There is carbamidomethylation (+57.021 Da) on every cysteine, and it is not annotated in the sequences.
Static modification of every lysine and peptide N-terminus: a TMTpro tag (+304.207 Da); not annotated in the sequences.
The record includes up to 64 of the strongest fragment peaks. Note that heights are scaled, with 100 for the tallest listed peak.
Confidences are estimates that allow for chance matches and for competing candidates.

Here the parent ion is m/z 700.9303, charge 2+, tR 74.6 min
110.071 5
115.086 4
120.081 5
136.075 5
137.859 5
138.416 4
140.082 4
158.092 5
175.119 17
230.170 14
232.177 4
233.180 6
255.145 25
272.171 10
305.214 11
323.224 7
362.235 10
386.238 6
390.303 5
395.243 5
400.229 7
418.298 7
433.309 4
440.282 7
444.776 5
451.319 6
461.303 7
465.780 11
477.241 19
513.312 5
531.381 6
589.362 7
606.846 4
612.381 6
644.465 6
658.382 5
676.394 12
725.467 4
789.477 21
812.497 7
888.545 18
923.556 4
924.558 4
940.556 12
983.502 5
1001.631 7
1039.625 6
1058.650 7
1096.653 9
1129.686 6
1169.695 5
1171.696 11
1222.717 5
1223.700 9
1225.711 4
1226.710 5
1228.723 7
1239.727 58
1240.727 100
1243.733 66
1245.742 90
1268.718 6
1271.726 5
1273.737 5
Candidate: GVQSLVLGAPR
Conf.: 0.99
Other contenders: none close
Modifications: only the fixed ones; Elemental formula: C56[13C]7H110N16[15N]2O17; Theoretical neutral mass: 1399.8472 Da; Protein match: Integrin alpha-X (ITGAX, P20702); Location: 416-426; Protein's organism: Homo sapiens; Observed mass: 1399.846 Da
Fragment assignments: 158.092 [y1-NH3] | 175.119 [y1] | 255.145 [y2-NH3] | 272.171 [y2] | 305.214 [whole tag] | 362.235 [b1] | 400.229 [y4] | 433.309 [a2] | 461.303 [b2] | 513.312 [y5] | 589.362 [b3] | 612.381 [y6] | 658.382 [b4-H2O] | 676.394 [b4] | 725.467 [y7] | 789.477 [b5] | 812.497 [y8] | 888.545 [b6] | 940.556 [y9] | 1001.631 [b7] | 1039.625 [y10] | 1058.650 [b8] | 1129.686 [b9]

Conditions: Source organism: Homo sapiens. Proteolysis was carried out with trypsin. Instrument: Orbitrap Exploris 480 (fragmentation by HCD).